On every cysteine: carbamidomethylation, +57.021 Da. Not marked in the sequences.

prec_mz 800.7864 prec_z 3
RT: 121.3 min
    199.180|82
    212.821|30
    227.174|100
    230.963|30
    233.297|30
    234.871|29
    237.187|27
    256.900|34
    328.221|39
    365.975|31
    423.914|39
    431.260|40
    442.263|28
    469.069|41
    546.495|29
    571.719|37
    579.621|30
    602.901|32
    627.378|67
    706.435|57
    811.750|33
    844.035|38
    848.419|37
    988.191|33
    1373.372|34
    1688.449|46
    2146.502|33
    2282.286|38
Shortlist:
* LITLSLVANPSHLEAVDPVVQGK - about even
Neutral mass: 2399.337 Da
Annotation:
    199.180|82 <a2>
    212.821|30 <none>
    227.174|100 <b2>
    230.963|30 <none>
    233.297|30 <none>
    234.871|29 <none>
    237.187|27 <none>
    256.900|34 <none>
    328.221|39 <b3>
    365.975|31 <none>
    423.914|39 <none>
    431.260|40 <y4>
    442.263|28 <none>
    469.069|41 <none>
    546.495|29 <none>
    571.719|37 <none>
    579.621|30 <none>
    602.901|32 <none>
    627.378|67 <y6>
    706.435|57 <none>
    811.750|33 <none>
    844.035|38 <none>
    848.419|37 <none>
    988.191|33 <none>
    1373.372|34 <none>
    1688.449|46 <none>
    2146.502|33 <none>
    2282.286|38 <none>

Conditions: Organism of origin: Sparus aurata. Label-free shotgun proteomics of gilthead seabream liver to characterise the hepatic stress response. Three separate trials (overcrowding, repeated net handling with air exposure, and hypoxia) each compared a control group with a challenged group in triplicate tanks, with two fish sampled per tank. Sample details: material: liver; trial: overcrowding; time: 54 days. Proteins were cut into peptides with trypsin. Instrument: Q Exactive.